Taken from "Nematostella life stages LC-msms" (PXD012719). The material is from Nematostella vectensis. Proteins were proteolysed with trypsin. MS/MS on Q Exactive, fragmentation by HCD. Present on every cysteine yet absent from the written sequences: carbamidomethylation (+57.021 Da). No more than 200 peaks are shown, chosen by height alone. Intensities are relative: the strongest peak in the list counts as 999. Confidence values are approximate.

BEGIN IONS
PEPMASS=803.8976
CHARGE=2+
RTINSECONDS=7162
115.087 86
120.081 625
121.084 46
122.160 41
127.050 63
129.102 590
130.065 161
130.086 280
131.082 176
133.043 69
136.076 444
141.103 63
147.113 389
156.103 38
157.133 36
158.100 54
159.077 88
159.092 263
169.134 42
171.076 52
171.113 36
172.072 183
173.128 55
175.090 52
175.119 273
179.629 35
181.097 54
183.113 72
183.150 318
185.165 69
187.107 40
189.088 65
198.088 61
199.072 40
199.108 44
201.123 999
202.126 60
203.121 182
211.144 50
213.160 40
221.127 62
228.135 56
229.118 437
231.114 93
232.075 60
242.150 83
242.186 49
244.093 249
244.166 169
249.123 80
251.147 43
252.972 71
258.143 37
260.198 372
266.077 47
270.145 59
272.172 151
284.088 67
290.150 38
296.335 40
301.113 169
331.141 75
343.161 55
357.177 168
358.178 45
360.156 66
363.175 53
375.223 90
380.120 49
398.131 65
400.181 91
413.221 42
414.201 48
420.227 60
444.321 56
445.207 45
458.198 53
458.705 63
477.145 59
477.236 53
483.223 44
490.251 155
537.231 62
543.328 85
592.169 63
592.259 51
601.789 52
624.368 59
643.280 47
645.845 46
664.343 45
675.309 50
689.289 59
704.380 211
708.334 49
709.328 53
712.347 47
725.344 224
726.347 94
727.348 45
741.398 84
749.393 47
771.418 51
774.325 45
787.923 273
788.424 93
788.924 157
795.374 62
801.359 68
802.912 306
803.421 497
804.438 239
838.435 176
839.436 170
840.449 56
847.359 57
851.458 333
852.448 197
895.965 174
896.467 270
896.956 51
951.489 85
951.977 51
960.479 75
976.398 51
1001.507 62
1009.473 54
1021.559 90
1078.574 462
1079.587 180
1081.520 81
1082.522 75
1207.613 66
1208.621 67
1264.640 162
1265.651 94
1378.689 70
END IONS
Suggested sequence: DINGEGGIFTLDDLK (fairly confident)
PTMs: none
Calculated mass: 1605.7886 Da
Explained intensity: 41%
Bond coverage: 12 of 14
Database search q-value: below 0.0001
Protein: Gamma-glutamyltransferase (NEMVEDRAFT_v1g100407, A7S179)
Organism: Nematostella vectensis
Neutral mass: 1605.781 Da
Residues whose order the peaks leave open: D1-I2, T10-L11
Fragment ions: immonium F 120.081, immonium F M+1 121.084, y1-18 129.102, y1-17 130.086, y1 147.113, a2 201.123, a2 M+1 202.126, internal GGI 228.135, b2 229.118, y2-18 242.186, internal GEG 244.093, y2 260.198, internal NGE 301.113, b3 343.161, internal EGGI 357.177, internal EGGI M+1 358.178, y3 375.223, b4 400.181, internal INGE 414.201, internal FTLD 477.236, y4 490.251, b7 643.280, y6 704.380, y7 851.458, y9 1021.559, y10 1078.574, y10 M+1 1079.587, y11 1207.613, y11 M+1 1208.621, y12 1264.640, y12 M+1 1265.651, y13 1378.689